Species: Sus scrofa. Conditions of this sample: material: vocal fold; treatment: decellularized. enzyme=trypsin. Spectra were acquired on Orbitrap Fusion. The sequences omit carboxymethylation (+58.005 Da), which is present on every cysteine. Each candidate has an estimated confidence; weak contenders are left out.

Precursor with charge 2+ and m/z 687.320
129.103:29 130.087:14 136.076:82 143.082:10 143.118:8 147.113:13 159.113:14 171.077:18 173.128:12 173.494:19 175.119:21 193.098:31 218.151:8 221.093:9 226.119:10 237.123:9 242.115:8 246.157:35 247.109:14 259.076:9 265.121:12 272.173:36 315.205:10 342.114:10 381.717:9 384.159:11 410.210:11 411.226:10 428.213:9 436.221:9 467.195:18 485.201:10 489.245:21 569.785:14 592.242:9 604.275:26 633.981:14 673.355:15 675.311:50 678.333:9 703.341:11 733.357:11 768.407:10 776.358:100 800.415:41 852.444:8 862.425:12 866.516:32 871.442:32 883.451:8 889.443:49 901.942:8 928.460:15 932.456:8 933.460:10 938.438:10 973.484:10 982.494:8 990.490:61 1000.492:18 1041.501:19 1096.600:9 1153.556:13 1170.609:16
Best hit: GYYTLTADQDAR [firm]
Mods: none | Theoretical neutral mass: 1372.6259 Da | Cleavages seen: 9 of 11 | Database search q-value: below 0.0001 | Neutral mass: 1372.625 Da | Stretches of unproven order: G1-Y2, Q9-D10
Peak labels:
- y1, 175.119
- y2, 246.157
- y4, 489.245
- y5, 604.275
- y6, 675.311
- y7, 776.358
- y8, 889.443
- y9, 990.490
- y10, 1153.556
- b2, 221.093
- b3, 384.159
- b4, 485.201
- y8-H2O, 871.442
- y8-H2O++, 436.221
- b4-H2O, 467.195
- a2, 193.098
- internal YT-CO, 237.123
- internal YT-H2O, 247.109
- internal YT, 265.121
- imm Y, 136.076